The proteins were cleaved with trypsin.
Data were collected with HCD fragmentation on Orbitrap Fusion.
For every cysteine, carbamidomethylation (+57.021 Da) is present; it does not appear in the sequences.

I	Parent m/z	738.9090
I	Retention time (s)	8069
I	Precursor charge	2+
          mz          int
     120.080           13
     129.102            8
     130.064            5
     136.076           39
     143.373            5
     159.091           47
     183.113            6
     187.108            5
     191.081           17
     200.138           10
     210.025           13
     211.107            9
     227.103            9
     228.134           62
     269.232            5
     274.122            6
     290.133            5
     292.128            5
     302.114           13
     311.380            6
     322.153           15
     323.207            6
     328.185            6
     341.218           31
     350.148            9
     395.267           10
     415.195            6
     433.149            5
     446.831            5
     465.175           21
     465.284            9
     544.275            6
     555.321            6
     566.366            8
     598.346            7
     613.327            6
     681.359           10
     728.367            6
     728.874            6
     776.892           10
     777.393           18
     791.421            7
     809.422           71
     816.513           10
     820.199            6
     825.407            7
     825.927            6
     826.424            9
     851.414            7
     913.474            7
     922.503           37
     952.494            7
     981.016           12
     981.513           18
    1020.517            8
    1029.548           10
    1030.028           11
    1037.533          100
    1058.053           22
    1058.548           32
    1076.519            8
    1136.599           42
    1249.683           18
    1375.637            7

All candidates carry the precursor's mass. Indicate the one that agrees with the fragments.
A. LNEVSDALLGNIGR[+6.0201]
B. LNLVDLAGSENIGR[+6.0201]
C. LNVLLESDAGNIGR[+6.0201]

Best fit: B

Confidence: 0.99
Explained peaks:
465.284,y4
681.359,y6
809.422,y8
922.503,y9
1037.533,y10
1136.599,y11
1249.683,y12
228.134,b2
341.218,b3
211.107,b2-NH3
323.207,b3-H2O
200.138,a2
328.185,internal-LVD